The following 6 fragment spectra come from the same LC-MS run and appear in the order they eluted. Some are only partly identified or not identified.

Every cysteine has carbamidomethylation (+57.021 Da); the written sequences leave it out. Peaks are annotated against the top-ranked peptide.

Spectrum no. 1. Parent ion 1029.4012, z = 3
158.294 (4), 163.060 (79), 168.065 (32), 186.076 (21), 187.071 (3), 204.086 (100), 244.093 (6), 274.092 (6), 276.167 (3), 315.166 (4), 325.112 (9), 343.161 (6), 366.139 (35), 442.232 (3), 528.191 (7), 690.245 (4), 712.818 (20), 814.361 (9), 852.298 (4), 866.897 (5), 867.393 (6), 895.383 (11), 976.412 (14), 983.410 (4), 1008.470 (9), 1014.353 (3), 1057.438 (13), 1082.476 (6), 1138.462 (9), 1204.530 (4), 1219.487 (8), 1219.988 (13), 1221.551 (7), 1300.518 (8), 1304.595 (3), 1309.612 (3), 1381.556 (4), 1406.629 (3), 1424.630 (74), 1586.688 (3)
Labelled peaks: y2 276.167 | b2 187.071 | b3 244.093 | b4 343.161 | b5 442.232 | a4 315.166 | HexNAc-2H2O 168.065 | HexNAc-H2O 186.076 | HexNAc 204.086 | HexHexNAc 366.139 | Hex2HexNAc 528.191 | Y1++ 712.818 | Y2++ 814.361 | Y3++ 895.383 | Y4++ 976.412 | Y5++ 1057.438 | Y0 1221.551 | Y1 1424.630
ID: DAGVVCTNETR carrying about 1865 Da of N-glycan of unsettled composition (90%)
Neutral mass: 3085.182 Da

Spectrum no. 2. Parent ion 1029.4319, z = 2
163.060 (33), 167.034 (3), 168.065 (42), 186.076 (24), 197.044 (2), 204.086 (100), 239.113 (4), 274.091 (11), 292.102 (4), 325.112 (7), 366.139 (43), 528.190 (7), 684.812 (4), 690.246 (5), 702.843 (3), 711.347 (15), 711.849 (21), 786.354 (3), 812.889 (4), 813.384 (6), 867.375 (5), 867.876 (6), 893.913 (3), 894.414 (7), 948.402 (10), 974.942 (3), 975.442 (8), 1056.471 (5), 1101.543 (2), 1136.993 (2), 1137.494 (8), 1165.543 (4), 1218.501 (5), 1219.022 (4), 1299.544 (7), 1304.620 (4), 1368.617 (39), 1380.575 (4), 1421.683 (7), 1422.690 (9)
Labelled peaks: nothing assigned
ID: no peptide assigned
Neutral mass: 2056.849 Da

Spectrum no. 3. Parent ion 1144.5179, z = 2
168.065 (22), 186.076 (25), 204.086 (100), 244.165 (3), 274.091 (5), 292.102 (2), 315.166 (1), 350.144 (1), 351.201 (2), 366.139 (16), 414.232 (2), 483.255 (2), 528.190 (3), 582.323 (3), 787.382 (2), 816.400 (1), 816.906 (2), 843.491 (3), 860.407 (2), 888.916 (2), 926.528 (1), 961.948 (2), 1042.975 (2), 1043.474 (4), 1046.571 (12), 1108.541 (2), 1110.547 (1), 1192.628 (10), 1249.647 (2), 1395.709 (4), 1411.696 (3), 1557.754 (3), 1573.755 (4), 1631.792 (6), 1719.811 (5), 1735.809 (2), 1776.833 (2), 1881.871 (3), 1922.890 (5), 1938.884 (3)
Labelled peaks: y2 244.165 | b3 315.166 | b4 414.232 | b5-H2O 483.255 | b6-H2O 582.323 | HexNAc-2H2O 168.065 | HexNAc-H2O 186.076 | HexNAc 204.086 | HexHexNAc 366.139 | Hex2HexNAc 528.190 | Y4++ 787.382 | Y0 843.491 | Y1 1046.571 | Y1+Fuc 1192.628 | Y2 1249.647 | Y2+Fuc 1395.709 | Y3 1411.696 | Y4 1573.755 | Y5 1735.809
ID: TVNVSVPK carrying about 1445 Da of N-glycan of unsettled composition (90%)
Neutral mass: 2287.021 Da

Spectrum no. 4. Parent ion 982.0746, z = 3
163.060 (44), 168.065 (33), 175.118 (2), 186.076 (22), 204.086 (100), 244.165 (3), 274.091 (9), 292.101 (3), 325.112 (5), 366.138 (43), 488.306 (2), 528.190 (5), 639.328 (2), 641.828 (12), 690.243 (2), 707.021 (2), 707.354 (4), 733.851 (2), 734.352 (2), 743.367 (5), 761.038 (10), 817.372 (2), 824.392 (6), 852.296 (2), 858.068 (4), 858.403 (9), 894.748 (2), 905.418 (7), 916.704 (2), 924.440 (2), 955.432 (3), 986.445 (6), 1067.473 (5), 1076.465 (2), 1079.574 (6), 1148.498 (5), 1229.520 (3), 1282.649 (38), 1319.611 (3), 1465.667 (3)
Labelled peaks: nothing assigned
ID: unidentified
Neutral mass: 2943.202 Da

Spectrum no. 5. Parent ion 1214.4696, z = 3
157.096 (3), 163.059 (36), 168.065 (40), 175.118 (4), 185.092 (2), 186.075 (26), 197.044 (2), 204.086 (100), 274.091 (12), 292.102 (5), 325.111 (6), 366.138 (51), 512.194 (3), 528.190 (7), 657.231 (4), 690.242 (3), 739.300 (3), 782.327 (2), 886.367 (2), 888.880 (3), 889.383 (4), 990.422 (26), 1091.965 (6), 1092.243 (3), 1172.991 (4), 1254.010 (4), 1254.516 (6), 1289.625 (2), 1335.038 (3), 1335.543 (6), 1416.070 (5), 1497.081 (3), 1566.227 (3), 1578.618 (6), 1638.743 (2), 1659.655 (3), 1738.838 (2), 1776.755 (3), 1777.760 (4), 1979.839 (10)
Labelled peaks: y1 175.118 | y6 739.300 | y7 886.367 | b2 185.092 | a2 157.096 | HexNAc-2H2O 168.065 | HexNAc-H2O 186.075 | HexNAc 204.086 | HexHexNAc 366.138 | Hex2HexNAc 528.190 | Y3+++ 782.327 | Y0++ 888.880 | Y1++ 990.422 | Y2++ 1091.965 | Y3++ 1172.991 | Y4++ 1254.010 | Y5++ 1335.038 | Y0 1776.755 | Y1 1979.839 | Y0++ 13C 889.383 | Y4++ 13C 1254.516 | Y5++ 13C 1335.543 | Y0 13C 1777.760
ID: SPFTGTWNFTSCSER plus an N-glycan near 1865 Da; its composition is open (90%)
Neutral mass: 3640.387 Da

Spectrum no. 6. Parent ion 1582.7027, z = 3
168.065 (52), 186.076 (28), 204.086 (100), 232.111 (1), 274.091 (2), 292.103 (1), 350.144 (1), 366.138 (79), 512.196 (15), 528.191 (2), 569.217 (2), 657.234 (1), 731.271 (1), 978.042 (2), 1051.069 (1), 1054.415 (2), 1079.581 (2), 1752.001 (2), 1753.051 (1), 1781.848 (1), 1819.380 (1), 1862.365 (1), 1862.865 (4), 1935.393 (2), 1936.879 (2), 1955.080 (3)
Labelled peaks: nothing assigned
ID: unassigned
Neutral mass: 4745.086 Da

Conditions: The peptides result from digestion with trypsin. The technique used to fragment the peptides was HCD.